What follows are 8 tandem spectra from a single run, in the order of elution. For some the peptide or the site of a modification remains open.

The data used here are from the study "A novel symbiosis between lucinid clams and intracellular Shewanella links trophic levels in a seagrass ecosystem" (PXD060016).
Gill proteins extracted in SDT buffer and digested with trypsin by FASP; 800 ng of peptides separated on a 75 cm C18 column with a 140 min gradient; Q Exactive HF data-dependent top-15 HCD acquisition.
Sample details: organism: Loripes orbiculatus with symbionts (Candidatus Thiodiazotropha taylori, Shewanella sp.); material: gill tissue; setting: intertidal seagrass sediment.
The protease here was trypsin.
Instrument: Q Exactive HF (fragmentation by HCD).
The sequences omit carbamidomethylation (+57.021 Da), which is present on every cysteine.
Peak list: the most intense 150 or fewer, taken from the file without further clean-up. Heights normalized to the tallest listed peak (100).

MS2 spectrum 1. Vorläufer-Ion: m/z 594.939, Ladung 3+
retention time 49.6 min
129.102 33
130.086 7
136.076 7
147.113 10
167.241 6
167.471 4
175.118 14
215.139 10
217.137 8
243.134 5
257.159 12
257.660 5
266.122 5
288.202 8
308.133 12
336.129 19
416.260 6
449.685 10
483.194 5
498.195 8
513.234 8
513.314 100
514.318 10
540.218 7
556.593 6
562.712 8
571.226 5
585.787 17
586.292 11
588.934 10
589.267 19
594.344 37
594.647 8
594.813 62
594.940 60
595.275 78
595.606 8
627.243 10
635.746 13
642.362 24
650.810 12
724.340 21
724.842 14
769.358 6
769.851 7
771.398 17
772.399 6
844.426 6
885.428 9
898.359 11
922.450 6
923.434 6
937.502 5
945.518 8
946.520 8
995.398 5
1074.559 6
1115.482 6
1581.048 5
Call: [Delta:H(2)C(2)]-DGHFGKDDNEEPQLR
Assignment confidence: 0.85
Alternative assignments: none
Protein match: Molybdopterin-dependent oxidoreductase (JAZ07_09075, A0A9E4P588) | Order taken from the database: D1-H3
Explained peaks:
- y(1), 175.118
- y(4)(2+), 257.159
- y(4)(2+)+i, 257.660
- y(2), 288.202
- a(3), 308.133
- b(3), 336.129
- y(3), 416.260
- b(8)(2+), 449.685
- b(4), 483.194
- b(9)-NH3(2+), 498.195
- y(4), 513.314
- y(4)+i, 514.318
- b(5), 540.218
- b(10)-NH3(2+), 562.712
- b(10)(2+), 571.226
- p-H2O(3+), 588.934
- p-NH3(3+), 589.267
- p(3+), 594.940
- p(3+)+i, 595.275
- p(3+)+2i, 595.606
- b(11)-NH3(2+), 627.243
- b(11)(2+), 635.746
- y(5), 642.362
- y(11)(2+), 650.810
- y(12)(2+), 724.340
- y(12)(2+)+i, 724.842
- y(6), 771.398
- y(6)+i, 772.399
- y(7), 885.428
- b(8), 898.359
- b(9)-NH3, 995.398
- y(9), 1115.482

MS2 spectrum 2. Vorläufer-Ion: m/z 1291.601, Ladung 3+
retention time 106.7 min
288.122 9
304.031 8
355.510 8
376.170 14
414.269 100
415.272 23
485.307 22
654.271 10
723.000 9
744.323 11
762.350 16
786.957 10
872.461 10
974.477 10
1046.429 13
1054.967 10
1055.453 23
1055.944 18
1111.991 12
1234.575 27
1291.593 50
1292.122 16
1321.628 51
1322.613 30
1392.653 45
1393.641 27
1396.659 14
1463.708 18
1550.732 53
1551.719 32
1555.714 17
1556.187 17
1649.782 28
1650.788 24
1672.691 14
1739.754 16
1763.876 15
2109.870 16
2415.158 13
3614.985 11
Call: DATPMFVYGVNHNEYN[Deamidated]GQAIVSAASCTTNCLAPVAK with an M+1 precursor
Assignment confidence: 0.45
Alternative assignments: DATPMFVYGVNHN[Deamidated]EYNGQAIVSAASCTTNCLAPVAK with an M+1 precursor (0.25); DATPMFVYGVN[Deamidated]HNEYNGQAIVSAASCTTNCLAPVAK with an M+1 precursor (0.20)
Protein match: Glyceraldehyde-3-phosphate dehydrogenase (gap, A0A9E4N6D2)
Explained peaks (best match):
- b(3), 288.122
- int(PMF), 376.170
- y(4), 414.269
- y(4)+i, 415.272
- y(5), 485.307
- b(7)-H2O, 744.323
- b(7), 762.350
- y(8), 872.461
- b(19)-H2O(2+), 1046.429
- b(19)(2+), 1055.453
- b(20)(2+), 1111.991
- y(11), 1234.575
- y(12), 1321.628
- y(13), 1392.653
- y(14), 1463.708
- y(15), 1550.732
- y(29)(2+), 1555.714
- y(16), 1649.782
- y(16)+i, 1650.788
- b(19), 2109.870

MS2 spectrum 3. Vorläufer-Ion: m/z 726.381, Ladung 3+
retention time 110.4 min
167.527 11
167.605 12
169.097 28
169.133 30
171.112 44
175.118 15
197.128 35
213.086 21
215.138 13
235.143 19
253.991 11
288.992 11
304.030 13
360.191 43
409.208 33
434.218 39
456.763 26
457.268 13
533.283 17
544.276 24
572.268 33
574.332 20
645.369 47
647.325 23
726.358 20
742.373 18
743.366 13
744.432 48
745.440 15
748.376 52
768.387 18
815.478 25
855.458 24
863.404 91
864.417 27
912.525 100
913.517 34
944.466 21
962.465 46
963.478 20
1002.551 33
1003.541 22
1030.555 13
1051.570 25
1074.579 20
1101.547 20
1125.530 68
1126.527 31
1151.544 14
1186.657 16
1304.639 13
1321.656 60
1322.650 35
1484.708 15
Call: VAIPDPVYPVYVDTNVMAGR with an M+1 precursor
Assignment confidence: 0.99
Alternative assignments: none
Order taken from the database: V1-A2, I3-V7, P9-V10, M17-G19
Explained peaks:
- int(PV-CO), 169.133
- b(2), 171.112
- y(1), 175.118
- int(PV), 197.128
- int(PD), 213.086
- int(PVY), 360.191
- int(PDPV), 409.208
- y(4), 434.218
- y(5), 533.283
- int(PDPVY), 572.268
- y(6), 647.325
- y(7), 748.376
- b(8), 855.458
- y(8), 863.404
- y(9)-H2O, 944.466
- y(9), 962.465
- b(10), 1051.570
- y(10), 1125.530
- y(10)+i, 1126.527
- y(12)-NH3, 1304.639
- y(12), 1321.656
- y(12)+i, 1322.650
- y(13), 1484.708

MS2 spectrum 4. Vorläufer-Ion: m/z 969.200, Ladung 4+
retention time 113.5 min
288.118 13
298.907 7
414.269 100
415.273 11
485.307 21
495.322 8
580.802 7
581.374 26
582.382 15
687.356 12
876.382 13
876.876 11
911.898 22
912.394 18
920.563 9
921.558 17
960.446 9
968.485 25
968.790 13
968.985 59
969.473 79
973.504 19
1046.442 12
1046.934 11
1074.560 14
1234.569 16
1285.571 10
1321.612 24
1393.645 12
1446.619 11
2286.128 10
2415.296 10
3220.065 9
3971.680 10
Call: DATPM[Oxidation]FVYGVNHNDYNGQAIVSAASCTTNCLAPVAK with an M+1 precursor
Assignment confidence: 0.40
Alternative assignments: DATPM[Oxidation]FVYGVNHNDYN[Deamidated]GQAIVSAASCTTNCLAPVAK (0.10)
Explained peaks (best match):
- b(3), 288.118
- y(4), 414.269
- y(4)+i, 415.273
- y(5), 485.307
- y(6)-NH3, 581.374
- y(6)-NH3+i, 582.382
- y(9), 973.504
- y(10), 1074.560
- y(11), 1234.569
- y(12), 1321.612

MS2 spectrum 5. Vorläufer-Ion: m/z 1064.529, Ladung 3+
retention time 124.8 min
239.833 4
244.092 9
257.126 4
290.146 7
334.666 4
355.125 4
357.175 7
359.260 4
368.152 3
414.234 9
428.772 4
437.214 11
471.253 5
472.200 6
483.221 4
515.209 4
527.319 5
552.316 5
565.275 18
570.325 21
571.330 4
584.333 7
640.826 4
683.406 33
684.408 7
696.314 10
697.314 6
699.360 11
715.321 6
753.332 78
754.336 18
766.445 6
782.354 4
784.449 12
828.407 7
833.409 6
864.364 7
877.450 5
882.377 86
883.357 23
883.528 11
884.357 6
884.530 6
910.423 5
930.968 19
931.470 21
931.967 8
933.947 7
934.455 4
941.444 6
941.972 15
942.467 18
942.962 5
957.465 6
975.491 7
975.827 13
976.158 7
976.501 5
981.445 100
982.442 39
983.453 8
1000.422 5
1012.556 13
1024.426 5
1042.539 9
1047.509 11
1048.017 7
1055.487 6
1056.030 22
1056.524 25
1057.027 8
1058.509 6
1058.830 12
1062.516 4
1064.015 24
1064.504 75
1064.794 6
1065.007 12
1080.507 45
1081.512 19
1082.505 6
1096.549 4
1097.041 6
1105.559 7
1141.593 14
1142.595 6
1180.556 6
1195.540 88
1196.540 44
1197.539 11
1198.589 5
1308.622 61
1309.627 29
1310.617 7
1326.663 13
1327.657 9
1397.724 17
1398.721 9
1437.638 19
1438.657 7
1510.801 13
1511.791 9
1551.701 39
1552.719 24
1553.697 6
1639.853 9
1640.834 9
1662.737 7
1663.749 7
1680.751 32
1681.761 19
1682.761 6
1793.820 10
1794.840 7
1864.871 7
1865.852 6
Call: VGKEGVITVEEGQALENELDVVEGMQFDR with an M+1 precursor
Assignment confidence: 0.99
Alternative assignments: none
Order taken from the database: V1-E4, G12-Q13, D28-R29
Explained peaks:
- int(EN), 244.092
- int(GQA), 257.126
- y(2), 290.146
- int(LEN), 357.175
- b(4), 414.234
- y(3), 437.214
- b(5), 471.253
- int(NELD), 472.200
- b(6)-H2O, 552.316
- y(4), 565.275
- b(6), 570.325
- b(6)+i, 571.330
- b(7), 683.406
- b(7)+i, 684.408
- y(5), 696.314
- y(5)+i, 697.314
- b(14)(2+), 699.360
- y(6), 753.332
- y(6)+i, 754.336
- b(8)-H2O, 766.445
- b(8), 784.449
- y(7)-H2O, 864.364
- b(17)(2+), 877.450
- y(7), 882.377
- b(9), 883.528
- b(9)+i, 884.530
- b(18)(2+), 941.972
- b(18)(2+)+i, 942.467
- b(18)(2+)+2i, 942.962
- y(8), 981.445
- y(8)+i, 982.442
- y(8)+2i, 983.453
- b(10), 1012.556
- b(20)-NH3(2+), 1047.509
- b(20)-NH3(2+)+i, 1048.017
- b(20)(2+), 1056.030
- b(20)(2+)+i, 1056.524
- b(20)(2+)+2i, 1057.027
- p-NH3(3+), 1058.509
- y(9), 1080.507
- y(9)+i, 1081.512
- b(21)-H2O(2+), 1096.549
- b(21)(2+), 1105.559
- b(11), 1141.593
- b(11)+i, 1142.595
- y(10), 1195.540
- y(10)+i, 1196.540
- y(10)+2i, 1197.539
- y(11), 1308.622
- y(11)+i, 1309.627
- b(14), 1397.724
- b(14)+i, 1398.721
- b(15), 1510.801
- b(15)+i, 1511.791
- y(13), 1551.701
- b(16), 1639.853
- y(14)-H2O, 1662.737
- y(14)-H2O+i, 1663.749
- y(14), 1680.751
- y(14)+i, 1681.761
- y(14)+2i, 1682.761
- y(15), 1793.820
- y(16), 1864.871

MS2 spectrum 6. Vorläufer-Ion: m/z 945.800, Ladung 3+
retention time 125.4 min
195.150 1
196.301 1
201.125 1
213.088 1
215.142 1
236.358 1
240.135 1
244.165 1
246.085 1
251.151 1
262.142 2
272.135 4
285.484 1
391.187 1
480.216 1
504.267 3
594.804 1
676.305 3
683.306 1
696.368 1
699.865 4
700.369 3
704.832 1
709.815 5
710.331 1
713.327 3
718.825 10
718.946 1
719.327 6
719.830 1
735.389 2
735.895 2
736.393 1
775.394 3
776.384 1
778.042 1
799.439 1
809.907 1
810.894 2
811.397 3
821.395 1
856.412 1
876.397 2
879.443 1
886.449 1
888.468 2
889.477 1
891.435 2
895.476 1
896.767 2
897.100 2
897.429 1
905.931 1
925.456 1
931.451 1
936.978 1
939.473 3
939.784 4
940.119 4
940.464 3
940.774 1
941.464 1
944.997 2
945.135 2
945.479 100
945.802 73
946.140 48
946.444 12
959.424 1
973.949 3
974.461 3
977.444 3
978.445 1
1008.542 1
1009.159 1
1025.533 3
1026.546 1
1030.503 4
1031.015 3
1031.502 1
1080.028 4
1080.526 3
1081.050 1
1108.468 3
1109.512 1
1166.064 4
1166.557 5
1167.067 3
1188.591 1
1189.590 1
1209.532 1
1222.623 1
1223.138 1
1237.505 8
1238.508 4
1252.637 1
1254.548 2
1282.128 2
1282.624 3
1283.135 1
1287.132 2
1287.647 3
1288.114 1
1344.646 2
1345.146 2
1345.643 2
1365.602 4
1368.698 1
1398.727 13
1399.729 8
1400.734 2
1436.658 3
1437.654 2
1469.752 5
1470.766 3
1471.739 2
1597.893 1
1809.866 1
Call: RDPASGEYTMEKAPLYHLVGDIEDK with an M+1 precursor
Assignment confidence: 0.99
Alternative assignments: none
Protein match: Adenylyl-sulfate reductase subunit alpha (aprA, A0A9E4N5I0) | Order taken from the database: R1-D2, P3-E7, P14-L15, G20-D21
Explained peaks:
- int(DP), 213.088
- int(HL), 251.151
- y(2), 262.142
- b(2), 272.135
- y(3), 391.187
- b(9)-H2O(2+), 480.216
- y(4), 504.267
- y(10)(2+), 594.804
- y(6), 676.305
- b(12)(2+), 683.306
- y(12)(2+), 699.865
- y(12)(2+)+i, 700.369
- b(13)-H2O(2+), 709.815
- b(13)-NH3(2+), 710.331
- b(7), 713.327
- b(13)(2+), 718.825
- b(13)(2+)+i, 719.327
- b(13)(2+)+2i, 719.830
- y(13)(2+), 735.389
- y(13)(2+)+i, 735.895
- y(13)(2+)+2i, 736.393
- y(7), 775.394
- y(14)(2+), 799.439
- b(8), 876.397
- y(8), 888.468
- y(8)+i, 889.477
- p-H2O(3+), 939.473
- p-NH3(3+), 939.784
- p-NH3(3+)+i, 940.119
- b(9)-H2O, 959.424
- b(17)(2+), 973.949
- b(9), 977.444
- b(9)+i, 978.445
- y(9), 1025.533
- b(18)(2+), 1030.503
- b(19)(2+), 1080.028
- b(19)(2+)+i, 1080.526
- b(10), 1108.468
- b(21)(2+), 1166.064
- b(21)(2+)+i, 1166.557
- b(21)(2+)+2i, 1167.067
- y(10), 1188.591
- y(10)+i, 1189.590
- a(11), 1209.532
- b(22)(2+), 1222.623
- b(11), 1237.505
- b(11)+i, 1238.508
- y(23)(2+), 1282.128
- y(23)(2+)+i, 1282.624
- y(23)(2+)+2i, 1283.135
- b(23)(2+), 1287.132
- b(24)(2+), 1344.646
- b(24)(2+)+i, 1345.146
- b(24)(2+)+2i, 1345.643
- b(12), 1365.602
- y(12), 1398.727
- y(12)+i, 1399.729
- y(12)+2i, 1400.734
- b(13), 1436.658
- b(13)+i, 1437.654
- y(13), 1469.752
- y(13)+i, 1470.766
- y(14), 1597.893
- b(16), 1809.866

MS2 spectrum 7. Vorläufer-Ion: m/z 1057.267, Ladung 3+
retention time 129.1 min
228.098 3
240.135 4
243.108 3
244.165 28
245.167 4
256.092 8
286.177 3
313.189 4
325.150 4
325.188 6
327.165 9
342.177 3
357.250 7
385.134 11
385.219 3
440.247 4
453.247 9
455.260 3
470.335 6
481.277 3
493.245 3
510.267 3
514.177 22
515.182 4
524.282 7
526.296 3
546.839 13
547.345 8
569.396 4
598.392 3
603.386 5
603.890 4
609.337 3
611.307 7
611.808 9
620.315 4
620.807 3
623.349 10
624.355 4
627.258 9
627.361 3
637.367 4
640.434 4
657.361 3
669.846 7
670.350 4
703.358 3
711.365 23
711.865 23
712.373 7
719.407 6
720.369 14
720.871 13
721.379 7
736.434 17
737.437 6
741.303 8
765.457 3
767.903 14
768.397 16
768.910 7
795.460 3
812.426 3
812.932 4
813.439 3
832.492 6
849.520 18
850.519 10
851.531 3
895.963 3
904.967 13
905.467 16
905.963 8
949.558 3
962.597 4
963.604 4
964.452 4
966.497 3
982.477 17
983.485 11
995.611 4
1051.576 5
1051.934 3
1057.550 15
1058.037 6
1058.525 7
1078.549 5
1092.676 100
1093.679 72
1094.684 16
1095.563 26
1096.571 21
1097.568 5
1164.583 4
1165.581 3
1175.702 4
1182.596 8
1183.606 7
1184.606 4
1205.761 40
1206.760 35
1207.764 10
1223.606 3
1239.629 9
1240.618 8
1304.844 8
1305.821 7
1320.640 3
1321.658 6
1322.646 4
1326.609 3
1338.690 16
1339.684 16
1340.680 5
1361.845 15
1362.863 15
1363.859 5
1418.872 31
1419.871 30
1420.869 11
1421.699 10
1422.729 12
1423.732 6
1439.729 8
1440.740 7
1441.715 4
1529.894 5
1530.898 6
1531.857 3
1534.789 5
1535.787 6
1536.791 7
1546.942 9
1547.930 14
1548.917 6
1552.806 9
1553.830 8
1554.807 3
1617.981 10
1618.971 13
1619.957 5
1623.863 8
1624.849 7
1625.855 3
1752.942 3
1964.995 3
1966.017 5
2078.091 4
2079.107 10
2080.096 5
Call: [Delta:H(2)C(2)]-NDEELNKLLSGVTIAQGGVLPNIQAVLLPK
Assignment confidence: 0.80
Alternative assignments: none
Explained peaks:
- a(2), 228.098
- int(QGG), 243.108
- y(2), 244.165
- y(2)+i, 245.167
- b(2), 256.092
- int(TIA), 286.177
- int(LPN), 325.188
- int(QGGV), 342.177
- y(3), 357.250
- b(3), 385.134
- int(PNIQ), 453.247
- y(4), 470.335
- b(4), 514.177
- b(4)+i, 515.182
- int(PNIQA), 524.282
- y(10)(2+), 546.839
- y(10)(2+)+i, 547.345
- y(5), 569.396
- y(11)(2+), 603.386
- y(11)(2+)+i, 603.890
- b(11)-H2O(2+), 611.307
- b(11)-NH3(2+), 611.808
- b(11)(2+), 620.315
- int(PNIQAV), 623.349
- int(PNIQAV)+i, 624.355
- b(5), 627.258
- y(6), 640.434
- b(12)(2+), 669.846
- b(12)(2+)+i, 670.350
- b(13)-H2O(2+), 711.365
- b(13)-H2O(2+)+i, 711.865
- b(13)-H2O(2+)+2i, 712.373
- b(13)(2+), 720.369
- b(13)(2+)+i, 720.871
- b(13)(2+)+2i, 721.379
- b(6), 741.303
- y(15)-NH3(2+), 765.457
- b(14)-H2O(2+), 767.903
- b(14)-NH3(2+), 768.397
- b(15)(2+), 812.426
- b(15)(2+)+i, 812.932
- b(15)(2+)+2i, 813.439
- b(17)-H2O(2+), 895.963
- b(17)(2+), 904.967
- b(17)(2+)+i, 905.467
- b(17)(2+)+2i, 905.963
- b(8)-H2O, 964.452
- b(8), 982.477
- b(8)+i, 983.485
- y(9), 995.611
- p-NH3(3+), 1051.576
- b(9)-NH3, 1078.549
- y(10), 1092.676
- y(10)+i, 1093.679
- y(10)+2i, 1094.684
- b(9), 1095.563
- b(9)+i, 1096.571
- b(9)+2i, 1097.568
- b(10)-H2O, 1164.583
- b(10)-H2O+i, 1165.581
- b(10), 1182.596
- b(10)+i, 1183.606
- b(10)+2i, 1184.606
- y(11), 1205.761
- y(11)+i, 1206.760
- y(11)+2i, 1207.764
- b(11), 1239.629
- y(12), 1304.844
- b(12)-NH3, 1321.658
- b(12), 1338.690
- b(12)+i, 1339.684
- b(12)+2i, 1340.680
- y(13), 1361.845
- y(14), 1418.872
- y(14)+i, 1419.871
- y(14)+2i, 1420.869
- b(13)-H2O, 1421.699
- b(13)-NH3, 1422.729
- b(13)-NH3+i, 1423.732
- b(13), 1439.729
- b(13)+i, 1440.740
- y(15)-NH3, 1529.894
- y(15)-NH3+i, 1530.898
- b(14)-H2O, 1534.789
- b(14)-NH3, 1535.787
- b(14)-NH3+i, 1536.791
- y(15), 1546.942
- b(14), 1552.806
- y(16), 1617.981
- y(16)+i, 1618.971
- b(15), 1623.863
- b(19), 1964.995
- b(20), 2078.091
- b(20)+i, 2079.107
- b(20)+2i, 2080.096

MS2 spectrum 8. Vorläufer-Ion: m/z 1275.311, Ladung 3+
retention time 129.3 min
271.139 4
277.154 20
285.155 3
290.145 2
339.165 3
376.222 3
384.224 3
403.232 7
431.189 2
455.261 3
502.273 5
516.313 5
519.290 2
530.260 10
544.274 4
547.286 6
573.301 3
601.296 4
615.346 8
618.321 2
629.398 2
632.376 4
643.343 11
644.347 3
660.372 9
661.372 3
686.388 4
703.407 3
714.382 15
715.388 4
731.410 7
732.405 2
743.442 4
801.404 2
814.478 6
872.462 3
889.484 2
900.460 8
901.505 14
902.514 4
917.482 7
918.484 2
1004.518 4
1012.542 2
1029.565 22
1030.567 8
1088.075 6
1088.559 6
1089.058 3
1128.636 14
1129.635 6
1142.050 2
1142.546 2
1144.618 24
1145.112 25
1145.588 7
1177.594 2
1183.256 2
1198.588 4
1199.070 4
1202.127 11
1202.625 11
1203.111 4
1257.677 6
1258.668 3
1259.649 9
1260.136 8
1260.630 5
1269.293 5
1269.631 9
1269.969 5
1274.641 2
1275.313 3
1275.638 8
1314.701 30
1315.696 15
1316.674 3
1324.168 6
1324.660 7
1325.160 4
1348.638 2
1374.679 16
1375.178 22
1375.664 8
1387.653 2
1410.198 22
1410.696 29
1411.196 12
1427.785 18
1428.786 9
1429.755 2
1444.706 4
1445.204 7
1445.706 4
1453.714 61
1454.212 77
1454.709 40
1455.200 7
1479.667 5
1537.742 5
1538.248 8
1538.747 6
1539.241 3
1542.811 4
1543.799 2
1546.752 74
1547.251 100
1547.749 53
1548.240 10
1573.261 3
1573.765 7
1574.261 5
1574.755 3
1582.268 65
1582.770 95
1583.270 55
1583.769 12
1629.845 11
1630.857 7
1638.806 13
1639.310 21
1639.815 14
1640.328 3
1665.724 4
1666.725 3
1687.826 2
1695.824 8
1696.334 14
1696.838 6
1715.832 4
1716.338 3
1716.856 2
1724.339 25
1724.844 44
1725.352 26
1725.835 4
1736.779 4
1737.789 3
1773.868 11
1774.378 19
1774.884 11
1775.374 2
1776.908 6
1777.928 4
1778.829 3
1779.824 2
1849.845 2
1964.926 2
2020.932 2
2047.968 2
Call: LYVGNLAWSATEDDIRELFSDIGEVQSANLILDR with an M+1 precursor
Assignment confidence: 0.99
Alternative assignments: none
Protein match: RNA-binding protein (JAZ07_10870, A0A9E4KDN9) | Order taken from the database: L1-Y2, R16-L18, D33-R34
Explained peaks:
- int(VGN), 271.139
- b(2), 277.154
- int(GNL), 285.155
- y(2), 290.145
- b(3), 376.222
- int(VGNL), 384.224
- y(3), 403.232
- y(4), 516.313
- a(5), 519.290
- b(5)-NH3, 530.260
- b(5), 547.286
- y(5), 629.398
- a(6), 632.376
- b(6)-NH3, 643.343
- b(6)-NH3+i, 644.347
- b(6), 660.372
- b(6)+i, 661.372
- b(7)-NH3, 714.382
- b(7)-NH3+i, 715.388
- b(7), 731.410
- y(6), 743.442
- y(7), 814.478
- b(8)-NH3, 900.460
- y(8), 901.505
- y(8)+i, 902.514
- b(8), 917.482
- b(8)+i, 918.484
- b(9), 1004.518
- y(9)-NH3, 1012.542
- y(9), 1029.565
- y(9)+i, 1030.567
- y(19)(2+), 1088.075
- y(10), 1128.636
- y(10)+i, 1129.635
- y(20)(2+), 1144.618
- y(20)(2+)+i, 1145.112
- b(21)(2+), 1198.588
- y(21)(2+), 1202.127
- y(21)(2+)+i, 1202.625
- y(11), 1257.677
- y(22)(2+), 1259.649
- p-NH3(3+), 1269.293
- p-NH3(3+)+i, 1269.631
- p-NH3(3+)+2i, 1269.969
- y(12), 1314.701
- y(12)+i, 1315.696
- y(23)(2+), 1324.168
- y(23)(2+)+i, 1324.660
- y(23)(2+)+2i, 1325.160
- y(24)(2+), 1374.679
- y(24)(2+)+i, 1375.178
- y(25)(2+), 1410.198
- y(25)(2+)+i, 1410.696
- y(25)(2+)+2i, 1411.196
- y(13), 1427.785
- y(13)+i, 1428.786
- y(26)-H2O(2+), 1444.706
- y(26)-H2O(2+)+i, 1445.204
- y(26)-H2O(2+)+2i, 1445.706
- y(26)(2+), 1453.714
- y(26)(2+)+i, 1454.212
- y(26)(2+)+2i, 1454.709
- y(26)(2+)+3i, 1455.200
- y(27)-H2O(2+), 1537.742
- y(27)-H2O(2+)+i, 1538.248
- y(27)-H2O(2+)+2i, 1538.747
- y(27)-H2O(2+)+3i, 1539.241
- y(14), 1542.811
- y(27)(2+), 1546.752
- y(27)(2+)+i, 1547.251
- y(27)(2+)+2i, 1547.749
- y(27)(2+)+3i, 1548.240
- y(28)-H2O(2+), 1573.261
- y(28)-NH3(2+), 1573.765
- y(28)-NH3(2+)+i, 1574.261
- y(28)-NH3(2+)+2i, 1574.755
- y(28)(2+), 1582.268
- y(28)(2+)+i, 1582.770
- y(28)(2+)+2i, 1583.270
- y(28)(2+)+3i, 1583.769
- y(15), 1629.845
- y(15)+i, 1630.857
- y(29)(2+), 1638.806
- y(29)(2+)+i, 1639.310
- y(29)(2+)+2i, 1639.815
- y(29)(2+)+3i, 1640.328
- y(30)(2+), 1695.824
- y(30)(2+)+i, 1696.334
- y(30)(2+)+2i, 1696.838
- y(31)-NH3(2+), 1715.832
- y(31)-NH3(2+)+i, 1716.338
- y(31)(2+), 1724.339
- y(31)(2+)+i, 1724.844
- y(31)(2+)+2i, 1725.352
- y(32)(2+), 1773.868
- y(32)(2+)+i, 1774.378
- y(32)(2+)+2i, 1774.884
- y(32)(2+)+3i, 1775.374
- y(16), 1776.908